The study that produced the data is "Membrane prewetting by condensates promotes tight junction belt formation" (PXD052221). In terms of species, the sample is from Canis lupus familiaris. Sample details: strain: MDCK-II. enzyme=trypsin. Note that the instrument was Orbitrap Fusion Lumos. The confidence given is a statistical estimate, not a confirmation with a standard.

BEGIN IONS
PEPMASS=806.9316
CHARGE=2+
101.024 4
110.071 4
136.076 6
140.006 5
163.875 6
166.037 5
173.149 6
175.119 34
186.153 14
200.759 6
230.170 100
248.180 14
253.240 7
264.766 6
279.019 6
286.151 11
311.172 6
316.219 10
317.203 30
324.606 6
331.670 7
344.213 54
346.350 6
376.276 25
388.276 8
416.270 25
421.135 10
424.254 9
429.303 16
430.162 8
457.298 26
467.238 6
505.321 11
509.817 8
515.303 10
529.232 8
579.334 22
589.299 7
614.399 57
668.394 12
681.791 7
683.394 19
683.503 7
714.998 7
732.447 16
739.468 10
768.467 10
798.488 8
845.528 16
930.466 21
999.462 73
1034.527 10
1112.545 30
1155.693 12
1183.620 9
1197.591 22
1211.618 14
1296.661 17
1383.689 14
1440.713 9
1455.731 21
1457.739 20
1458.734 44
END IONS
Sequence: (tmt)-SVYSW(diox)DIVVQR - 0.85
Modifications: a TMT 6/10/11-plex tag on the N-terminus and dioxidation on W5
Protein: Eukaryotic translation initiation factor 3 subunit D (EIF3D, A0A8P0TLB0)
Order not shown by the fragments: S4-D6, V9-Q10
Assignments:
* 136.076 = imm(Y)
* 175.119 = y1
* 230.170 = whole tag
* 286.151 = y2-NH3
* 317.203 = b1
* 388.276 = a2
* 416.270 = b2
* 421.135 = int. SW(diox)D
* 579.334 = b3
* 614.399 = y5
* 930.466 = y7-NH3
* 999.462 = b6
* 1034.527 = y8
* 1112.545 = b7
* 1183.620 = a8
* 1197.591 = y9
* 1211.618 = b8
* 1296.661 = y10